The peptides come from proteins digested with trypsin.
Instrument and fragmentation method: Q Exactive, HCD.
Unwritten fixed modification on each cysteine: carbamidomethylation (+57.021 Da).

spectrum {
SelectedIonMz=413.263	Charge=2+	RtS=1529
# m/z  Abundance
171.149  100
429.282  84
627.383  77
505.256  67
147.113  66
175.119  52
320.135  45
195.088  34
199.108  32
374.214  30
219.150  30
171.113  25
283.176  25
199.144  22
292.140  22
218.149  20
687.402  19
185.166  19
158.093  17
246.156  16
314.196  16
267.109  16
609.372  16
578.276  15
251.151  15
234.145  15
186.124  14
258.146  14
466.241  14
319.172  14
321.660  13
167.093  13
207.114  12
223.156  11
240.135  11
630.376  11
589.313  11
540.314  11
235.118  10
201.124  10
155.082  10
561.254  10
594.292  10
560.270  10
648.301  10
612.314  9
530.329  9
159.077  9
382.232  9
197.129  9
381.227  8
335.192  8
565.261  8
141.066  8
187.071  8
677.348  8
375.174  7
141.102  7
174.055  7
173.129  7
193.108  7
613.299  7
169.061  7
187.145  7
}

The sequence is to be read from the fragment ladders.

Precursor m/z 413.263, charge 2+, neutral mass 824.511 Da.

y ladder as read from the C-terminus, with water plus a proton (19.018) as the base:
y1 147.113: +128.095 = K
y ion 429.282: +282.169 = unidentified residues
y ion 530.329: +101.047 = T
y ion 627.383: +97.054 = P
From the final y ion to the full peptide (MH+): 198.14 = tentatively V + V

Putting the steps together: {198.14}PT{282.169}K. This is not a full sequence.

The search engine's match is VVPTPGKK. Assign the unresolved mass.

The gap of 198.14 is VV, calculated 198.137.
The gap of 282.169 is PGK, calculated 282.169.
The whole peptide comes to 824.512 Da, against 824.511 measured.

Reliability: 95%
Fragment matches:
  171.149 a2
  429.282 y4
  627.383 y6
  147.113 y1
  283.176 int(PGK)
  199.144 b2
  314.196 y6^2
  609.372 y6-H2O
  530.329 y5